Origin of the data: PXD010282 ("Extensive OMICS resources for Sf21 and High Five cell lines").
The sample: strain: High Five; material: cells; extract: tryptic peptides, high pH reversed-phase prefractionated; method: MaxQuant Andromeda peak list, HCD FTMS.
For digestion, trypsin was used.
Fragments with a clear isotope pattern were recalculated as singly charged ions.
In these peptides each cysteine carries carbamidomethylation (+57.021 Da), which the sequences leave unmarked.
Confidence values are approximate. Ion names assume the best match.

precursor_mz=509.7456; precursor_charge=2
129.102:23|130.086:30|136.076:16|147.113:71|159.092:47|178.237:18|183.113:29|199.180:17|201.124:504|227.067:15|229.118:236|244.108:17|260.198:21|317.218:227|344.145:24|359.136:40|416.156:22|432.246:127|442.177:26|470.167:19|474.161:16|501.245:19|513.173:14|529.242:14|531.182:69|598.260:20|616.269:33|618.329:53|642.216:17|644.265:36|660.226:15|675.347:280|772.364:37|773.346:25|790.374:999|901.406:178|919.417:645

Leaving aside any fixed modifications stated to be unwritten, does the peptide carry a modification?
None to report.

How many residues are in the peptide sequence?
Residue count: 9.

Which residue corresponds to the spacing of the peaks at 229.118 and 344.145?
The gap amounts to 115.027; the matching residue is aspartate (D) at residue mass 115.027.

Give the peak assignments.
147.113  y1+
260.198  y2+
317.218  y3+
432.246  y4+
618.329  y5+
675.347  y6+
790.374  y7+
919.417  y8+
229.118  b2+
344.145  b3+
129.102  y1-H2O+
130.086  y1-NH3+
772.364  y7-H2O+
773.346  y7-NH3+
901.406  y8-H2O+
201.124  a2+
244.108  int. GW
359.136  int. DGW
416.156  int. GWDG
474.161  int. DGWD
159.092  immonium W

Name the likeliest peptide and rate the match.
* VEDGWDGIK - 99%

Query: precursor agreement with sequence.
The calculated m/z equals 509.7456; accordingly, the error equals -0.1 ppm.

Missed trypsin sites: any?
There are none.

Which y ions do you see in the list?
y1, y2, y3, y4, y5, y6, y7 and y8.

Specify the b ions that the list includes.
b2 and b3.